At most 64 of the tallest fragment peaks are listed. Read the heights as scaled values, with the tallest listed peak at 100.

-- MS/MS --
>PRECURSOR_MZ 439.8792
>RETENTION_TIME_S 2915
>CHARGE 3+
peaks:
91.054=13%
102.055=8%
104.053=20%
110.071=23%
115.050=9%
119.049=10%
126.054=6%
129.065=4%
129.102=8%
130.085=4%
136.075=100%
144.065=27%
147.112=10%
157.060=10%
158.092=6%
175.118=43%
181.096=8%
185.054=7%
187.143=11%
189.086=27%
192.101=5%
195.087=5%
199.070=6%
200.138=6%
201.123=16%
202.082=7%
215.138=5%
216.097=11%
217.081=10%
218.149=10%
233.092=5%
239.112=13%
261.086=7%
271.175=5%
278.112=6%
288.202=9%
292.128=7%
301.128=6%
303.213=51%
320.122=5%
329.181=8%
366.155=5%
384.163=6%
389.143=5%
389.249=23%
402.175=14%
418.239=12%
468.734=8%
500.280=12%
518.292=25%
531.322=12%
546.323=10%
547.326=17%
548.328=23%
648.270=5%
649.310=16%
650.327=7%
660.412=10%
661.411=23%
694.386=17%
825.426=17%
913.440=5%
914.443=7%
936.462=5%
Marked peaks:
- imm Y, 136.075
- y2, 303.213
- y1, 175.118
- imm M, 104.053
- y5, 694.386
- y6, 825.426
- y3, 418.239
- y4, 531.322
- y7-17(2+), 468.734
- b2, 202.082
- b2-17, 185.054
- y1-17, 158.092
- y7-17, 936.462
Leading candidate: SNYQMYIDKR (confident, 99%)
Chemical formula: C57H88N16O18S; Precursor error: -1.9 ppm; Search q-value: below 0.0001; Precursor neutral mass: 1316.616 Da; Stretches of unproven order: S1-N2, Y3-Q4
Probably mixed in: YTHYTMETLR [z=3] - y2 288.202, y3 389.249, b3 402.175, y4 518.292, y7 913.440

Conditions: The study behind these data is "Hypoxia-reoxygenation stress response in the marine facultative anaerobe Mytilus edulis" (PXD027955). Origin (species): Mytilus edulis. The sample: material: digestive gland mitochondria; extract: phosphoprotein enrichment; treatment: hypoxia-reoxygenation (10 min anoxia, 15 min reoxygenation). Proteolysis was carried out with trypsin. Data were collected on Q Exactive.